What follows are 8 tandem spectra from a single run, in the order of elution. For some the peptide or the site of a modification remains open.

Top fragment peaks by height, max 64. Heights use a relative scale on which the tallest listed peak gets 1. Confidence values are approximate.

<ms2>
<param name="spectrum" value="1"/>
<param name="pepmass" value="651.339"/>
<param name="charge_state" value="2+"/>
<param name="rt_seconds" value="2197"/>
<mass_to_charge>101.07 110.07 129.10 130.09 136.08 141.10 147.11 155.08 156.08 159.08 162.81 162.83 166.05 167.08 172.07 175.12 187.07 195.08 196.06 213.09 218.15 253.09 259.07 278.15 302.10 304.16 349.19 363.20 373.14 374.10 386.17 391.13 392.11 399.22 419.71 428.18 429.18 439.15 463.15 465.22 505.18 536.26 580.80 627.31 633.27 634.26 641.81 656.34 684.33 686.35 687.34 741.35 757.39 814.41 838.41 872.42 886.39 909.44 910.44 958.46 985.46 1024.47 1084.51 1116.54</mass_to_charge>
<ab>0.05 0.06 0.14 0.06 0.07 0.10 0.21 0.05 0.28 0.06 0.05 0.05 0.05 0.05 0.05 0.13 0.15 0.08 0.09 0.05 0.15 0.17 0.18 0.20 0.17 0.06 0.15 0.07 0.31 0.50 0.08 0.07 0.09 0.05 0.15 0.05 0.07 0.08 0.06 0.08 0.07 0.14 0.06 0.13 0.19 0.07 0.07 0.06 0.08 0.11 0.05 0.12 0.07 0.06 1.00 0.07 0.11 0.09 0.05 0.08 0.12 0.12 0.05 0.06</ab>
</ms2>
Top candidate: K(cam)GEEVDGNVVAK
Match confidence: doubtful, 20%
Not ruled out: KGE(cam)EVDGNVVAK, doubtful, 5%; KGEE(cam)VDGNVVAK, doubtful, 5%
Identified fragments, taking the likeliest candidate:
y1 +K 147.11
y2 +A 218.15
y11 1116.54
b8 886.39
b9 +V 985.46
y1-H2O 129.10
y1-NH3 130.09

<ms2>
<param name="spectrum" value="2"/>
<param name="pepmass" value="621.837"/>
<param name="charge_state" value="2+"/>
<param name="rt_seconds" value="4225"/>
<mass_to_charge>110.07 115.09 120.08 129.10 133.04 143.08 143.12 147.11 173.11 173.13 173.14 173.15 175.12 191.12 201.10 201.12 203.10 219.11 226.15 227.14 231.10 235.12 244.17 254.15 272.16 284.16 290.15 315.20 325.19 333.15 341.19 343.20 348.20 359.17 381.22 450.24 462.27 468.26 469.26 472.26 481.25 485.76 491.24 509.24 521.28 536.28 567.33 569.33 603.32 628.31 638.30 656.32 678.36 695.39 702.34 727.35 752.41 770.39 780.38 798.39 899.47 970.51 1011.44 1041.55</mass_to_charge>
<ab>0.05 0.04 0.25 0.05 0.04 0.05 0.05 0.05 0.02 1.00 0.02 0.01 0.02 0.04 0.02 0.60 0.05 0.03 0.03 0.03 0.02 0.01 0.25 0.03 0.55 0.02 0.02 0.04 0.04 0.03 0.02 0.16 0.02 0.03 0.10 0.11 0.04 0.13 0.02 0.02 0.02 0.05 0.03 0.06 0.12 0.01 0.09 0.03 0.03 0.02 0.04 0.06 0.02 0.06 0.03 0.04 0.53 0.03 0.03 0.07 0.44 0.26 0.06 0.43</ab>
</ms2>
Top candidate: SIAAFGQVSHPK selected as M+1
Match confidence: confident, 99%
Identified fragments:
y1 +K 147.11
y2 +P 244.17
y3 +H 381.22
y4 +S 468.26
y5 +V 567.33
y6 +Q 695.39
y6^2 348.20
y7 +G 752.41
y8 +F 899.47
y8^2 450.24
y9 +A 970.51
y9^2 485.76
y10 +A 1041.55
y10^2 521.28
b2 +SI 201.12
b3 +A 272.16
b4 +A 343.20
y1-H2O 129.10
y2-H2O 226.15
y2-NH3 227.14
y6-NH3 678.36
b3-H2O 254.15
b4-H2O 325.19
b5-H2O 472.26
a2 173.13
a4 315.20
AA-CO internal 115.09
AA internal 143.08
AF-CO internal 191.12
AF internal 219.11
HP internal 235.12
AAF internal 290.15
FGQ internal 333.15
H immonium 110.07
F immonium 120.08

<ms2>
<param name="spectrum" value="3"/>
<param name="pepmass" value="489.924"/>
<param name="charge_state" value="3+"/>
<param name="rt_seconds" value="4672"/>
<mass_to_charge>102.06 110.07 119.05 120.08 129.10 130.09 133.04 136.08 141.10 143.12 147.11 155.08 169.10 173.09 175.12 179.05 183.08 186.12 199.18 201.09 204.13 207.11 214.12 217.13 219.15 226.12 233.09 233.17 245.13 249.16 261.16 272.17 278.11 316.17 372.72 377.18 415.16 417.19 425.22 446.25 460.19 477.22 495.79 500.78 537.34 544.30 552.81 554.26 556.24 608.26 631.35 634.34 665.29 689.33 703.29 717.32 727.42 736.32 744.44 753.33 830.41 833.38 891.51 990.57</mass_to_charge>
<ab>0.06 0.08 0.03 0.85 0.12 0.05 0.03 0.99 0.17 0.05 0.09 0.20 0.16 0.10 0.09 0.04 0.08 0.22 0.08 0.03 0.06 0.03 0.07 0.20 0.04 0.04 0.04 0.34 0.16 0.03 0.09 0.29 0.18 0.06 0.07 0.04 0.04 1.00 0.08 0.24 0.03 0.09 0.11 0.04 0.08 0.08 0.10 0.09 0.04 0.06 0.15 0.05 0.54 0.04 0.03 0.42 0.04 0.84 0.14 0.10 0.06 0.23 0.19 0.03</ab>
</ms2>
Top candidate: EAYNVFLK(cam)NQGK
Match confidence: leaning, 70%
Identified fragments:
y1 +K 147.11
y2 +G 204.13
y5 +K(cam)NQ 631.35
y6 +L 744.44
y6^2 372.72
y7 +F 891.51
y7^2 446.25
y8 +V 990.57
y8^2 495.79
y9^2 +N 552.81
y10^2 +Y 634.34
b2 +EA 201.09
y1-H2O 129.10
y1-NH3 130.09
y2-H2O 186.12
y6-NH3 727.42
y9-NH3^2 544.30
b2-H2O 183.08
b4-H2O 460.19
a1 102.06
a2 173.09
YNV internal 377.18
F immonium 120.08
Y immonium 136.08

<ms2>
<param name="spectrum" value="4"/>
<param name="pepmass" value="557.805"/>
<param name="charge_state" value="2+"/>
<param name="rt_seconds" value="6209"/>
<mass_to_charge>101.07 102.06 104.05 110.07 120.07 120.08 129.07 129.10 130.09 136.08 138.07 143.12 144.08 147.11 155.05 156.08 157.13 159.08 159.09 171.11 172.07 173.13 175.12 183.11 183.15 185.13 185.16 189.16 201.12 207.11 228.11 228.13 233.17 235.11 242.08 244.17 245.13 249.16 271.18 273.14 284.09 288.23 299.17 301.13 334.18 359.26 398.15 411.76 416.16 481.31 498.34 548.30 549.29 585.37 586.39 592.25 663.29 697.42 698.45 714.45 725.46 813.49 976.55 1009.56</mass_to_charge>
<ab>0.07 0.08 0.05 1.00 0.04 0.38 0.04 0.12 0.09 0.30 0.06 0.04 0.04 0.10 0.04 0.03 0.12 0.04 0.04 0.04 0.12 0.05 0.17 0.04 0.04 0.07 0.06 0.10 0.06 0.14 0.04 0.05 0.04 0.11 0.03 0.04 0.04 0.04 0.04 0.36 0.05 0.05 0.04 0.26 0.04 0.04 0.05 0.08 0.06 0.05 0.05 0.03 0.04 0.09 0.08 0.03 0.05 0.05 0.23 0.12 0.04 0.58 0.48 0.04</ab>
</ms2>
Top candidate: HYDLSPLIR selected as M+1
Match confidence: confident, 99%
Identified fragments:
y1 +R 175.12
y4 +PLI 498.34
y5 +S 585.37
y6 +L 698.45
y7 +D 813.49
y8 +Y 976.55
b2 +HY 301.13
b3 +D 416.16
y2-NH3 271.18
y4-NH3 481.31
b3-H2O 398.15
a2 273.14
precursor-H2O^2 548.30
LS-CO internal 173.13
LS-H2O internal 183.11
LS internal 201.12
H immonium 110.07
Y immonium 136.08

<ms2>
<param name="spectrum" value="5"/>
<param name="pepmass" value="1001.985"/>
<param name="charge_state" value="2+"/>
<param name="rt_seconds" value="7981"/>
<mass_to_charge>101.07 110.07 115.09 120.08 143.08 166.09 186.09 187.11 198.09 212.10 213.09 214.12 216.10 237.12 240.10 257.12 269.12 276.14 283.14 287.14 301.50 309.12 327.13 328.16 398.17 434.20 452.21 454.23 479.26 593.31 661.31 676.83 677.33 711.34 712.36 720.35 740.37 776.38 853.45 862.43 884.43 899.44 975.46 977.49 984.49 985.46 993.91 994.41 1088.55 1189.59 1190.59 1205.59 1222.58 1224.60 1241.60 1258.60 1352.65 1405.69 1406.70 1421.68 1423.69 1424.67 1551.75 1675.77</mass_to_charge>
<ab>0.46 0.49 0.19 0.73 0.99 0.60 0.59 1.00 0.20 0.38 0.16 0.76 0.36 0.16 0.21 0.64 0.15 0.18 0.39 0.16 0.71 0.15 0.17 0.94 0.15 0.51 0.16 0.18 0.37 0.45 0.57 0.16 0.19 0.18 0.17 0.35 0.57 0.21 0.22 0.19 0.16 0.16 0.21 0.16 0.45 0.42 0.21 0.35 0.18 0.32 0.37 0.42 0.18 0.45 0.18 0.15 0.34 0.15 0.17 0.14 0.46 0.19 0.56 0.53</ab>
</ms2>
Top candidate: AAANPDLQGHLTSFQQSAF
Match confidence: confident, 99%
Identified fragments:
y1 +F 166.09
y2 +A 237.12
y4 +QS 452.21
y11 1222.58
y15 1675.77
b2 +AA 143.08
b3 +A 214.12
b4 +N 328.16
b10 975.46
b11 +L 1088.55
b12 +T 1189.59
b14 +SF 1423.69
b14^2 712.36
b15 +Q 1551.75
b15^2 776.38
y4-H2O 434.20
b13-H2O 1258.60
b14-H2O 1405.69
b14-NH3 1406.70
a2 115.09
AAN internal 257.12
QSA-H2O internal 269.12
ANP internal 283.14
QSA internal 287.14
NPD internal 327.13
ANPD internal 398.17
PDLQ internal 454.23
Q immonium 101.07
H immonium 110.07
F immonium 120.08
b12 13C 1190.59

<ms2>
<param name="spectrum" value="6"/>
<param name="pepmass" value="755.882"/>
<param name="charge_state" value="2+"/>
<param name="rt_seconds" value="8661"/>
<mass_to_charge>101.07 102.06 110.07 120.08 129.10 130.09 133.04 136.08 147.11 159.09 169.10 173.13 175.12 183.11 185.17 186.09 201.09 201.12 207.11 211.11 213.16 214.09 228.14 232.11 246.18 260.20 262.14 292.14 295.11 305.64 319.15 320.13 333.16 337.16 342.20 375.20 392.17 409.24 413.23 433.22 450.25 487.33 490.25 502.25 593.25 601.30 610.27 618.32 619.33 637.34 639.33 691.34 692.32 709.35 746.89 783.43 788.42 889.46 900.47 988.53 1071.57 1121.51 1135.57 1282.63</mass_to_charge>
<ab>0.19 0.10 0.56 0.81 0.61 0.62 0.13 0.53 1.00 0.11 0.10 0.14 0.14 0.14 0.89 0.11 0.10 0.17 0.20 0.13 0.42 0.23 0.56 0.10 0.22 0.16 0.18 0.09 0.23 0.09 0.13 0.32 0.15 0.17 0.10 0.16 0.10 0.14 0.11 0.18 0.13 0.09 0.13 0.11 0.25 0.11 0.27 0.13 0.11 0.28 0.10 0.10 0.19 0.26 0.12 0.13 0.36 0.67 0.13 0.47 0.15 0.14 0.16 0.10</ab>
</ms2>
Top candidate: LNFM(ox)VTGLQDIDK selected as M+1
Match confidence: confident, 99%
Identified fragments:
y1 +K 147.11
y2 +D 262.14
y4 +DI 490.25
y7 +GLQ 788.42
y8 +T 889.46
y9 +V 988.53
y10 +M(ox) 1135.57
y11 +F 1282.63
b2 +LN 228.14
b3 +F 375.20
y1-H2O 129.10
y1-NH3 130.09
y10-CH4SO 1071.57
b2-NH3 211.11
Q immonium 101.07
F immonium 120.08

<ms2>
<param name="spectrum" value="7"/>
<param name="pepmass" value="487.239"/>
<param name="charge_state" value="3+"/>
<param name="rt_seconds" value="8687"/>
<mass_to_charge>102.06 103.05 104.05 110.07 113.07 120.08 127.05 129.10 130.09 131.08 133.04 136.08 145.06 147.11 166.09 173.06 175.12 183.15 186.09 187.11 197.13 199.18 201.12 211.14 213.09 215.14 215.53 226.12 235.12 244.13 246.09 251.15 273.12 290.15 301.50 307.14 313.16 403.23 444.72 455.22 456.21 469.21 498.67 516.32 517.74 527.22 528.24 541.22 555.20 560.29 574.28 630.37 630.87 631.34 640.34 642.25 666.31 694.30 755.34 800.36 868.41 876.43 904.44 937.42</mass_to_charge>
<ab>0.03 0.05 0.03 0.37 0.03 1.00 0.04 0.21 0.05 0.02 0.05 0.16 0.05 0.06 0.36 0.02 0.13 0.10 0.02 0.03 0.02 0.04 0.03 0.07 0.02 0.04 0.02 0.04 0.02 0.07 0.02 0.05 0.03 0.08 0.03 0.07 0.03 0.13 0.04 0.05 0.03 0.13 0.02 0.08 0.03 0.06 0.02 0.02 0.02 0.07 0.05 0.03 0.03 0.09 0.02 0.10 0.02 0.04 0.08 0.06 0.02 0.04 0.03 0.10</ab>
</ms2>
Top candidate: KDPDVNMHPLFF
Match confidence: confident, 99%
Identified fragments:
y1 +F 166.09
y2 +F 313.16
y11^2 666.31
b2 +KD 244.13
b4 +PD 456.21
b7 +VNM 800.36
b8 +H 937.42
b8^2 469.21
b9^2 +P 517.74
b10^2 +L 574.28
b2-H2O 226.12
PL-CO internal 183.15
PL internal 211.14
DP internal 213.09
HP internal 235.12
NM internal 246.09
PDVNMH internal 694.30
M immonium 104.05
H immonium 110.07
F immonium 120.08

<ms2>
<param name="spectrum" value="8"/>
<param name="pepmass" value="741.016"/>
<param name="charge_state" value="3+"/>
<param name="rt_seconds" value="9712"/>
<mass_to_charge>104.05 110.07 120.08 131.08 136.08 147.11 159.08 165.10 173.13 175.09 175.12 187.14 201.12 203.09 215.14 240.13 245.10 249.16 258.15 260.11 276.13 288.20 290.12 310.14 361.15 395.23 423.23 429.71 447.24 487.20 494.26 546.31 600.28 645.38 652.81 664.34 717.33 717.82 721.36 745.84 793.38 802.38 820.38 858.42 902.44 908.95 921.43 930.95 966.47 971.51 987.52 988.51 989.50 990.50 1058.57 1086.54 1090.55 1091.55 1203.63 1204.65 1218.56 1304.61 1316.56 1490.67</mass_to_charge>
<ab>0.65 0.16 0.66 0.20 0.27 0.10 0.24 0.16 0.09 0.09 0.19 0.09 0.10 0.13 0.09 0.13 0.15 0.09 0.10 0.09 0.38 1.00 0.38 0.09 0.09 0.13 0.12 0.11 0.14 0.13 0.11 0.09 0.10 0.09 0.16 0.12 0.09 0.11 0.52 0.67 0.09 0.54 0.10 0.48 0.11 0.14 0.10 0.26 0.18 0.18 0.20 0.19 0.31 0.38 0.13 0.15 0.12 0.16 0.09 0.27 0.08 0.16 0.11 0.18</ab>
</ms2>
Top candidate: SAMAGSILGESMDIHGGGFDLR
Match confidence: confident, 99%
Identified fragments:
y1 +R 175.12
y2 +L 288.20
y6 664.34
y7 +G 721.36
y8 +H 858.42
y8^2 429.71
y9 +I 971.51
y10 +D 1086.54
y12 +SM 1304.61
y12^2 652.81
y13^2 +E 717.33
y14 +G 1490.67
y14^2 745.84
y15^2 +L 802.38
y17^2 +SI 902.44
y18^2 +G 930.95
y19^2 +A 966.47
b2 +SA 159.08
b3 +M 290.12
b4 +A 361.15
y15-H2O^2 793.38
b6-H2O 487.20
b7-H2O 600.28
a2 131.08
SI-CO internal 173.13
AM-CO internal 175.09
SI internal 201.12
AM internal 203.09
GSI-H2O internal 240.13
GSI internal 258.15
MAG internal 260.11
M immonium 104.05
H immonium 110.07
F immonium 120.08
y13^2 13C 717.82

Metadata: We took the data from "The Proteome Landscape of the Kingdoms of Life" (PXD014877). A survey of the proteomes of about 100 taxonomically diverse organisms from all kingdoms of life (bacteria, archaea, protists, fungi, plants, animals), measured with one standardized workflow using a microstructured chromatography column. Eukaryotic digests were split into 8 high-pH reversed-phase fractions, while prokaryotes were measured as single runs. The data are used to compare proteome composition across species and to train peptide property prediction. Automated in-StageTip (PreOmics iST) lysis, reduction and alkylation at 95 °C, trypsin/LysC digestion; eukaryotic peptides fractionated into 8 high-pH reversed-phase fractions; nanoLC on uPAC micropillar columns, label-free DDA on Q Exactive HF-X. Sample conditions: organism: Gallus gallus; fraction: high-pH fraction 7. Proteolysis was carried out with trypsin. Which fragmentation method? HCD.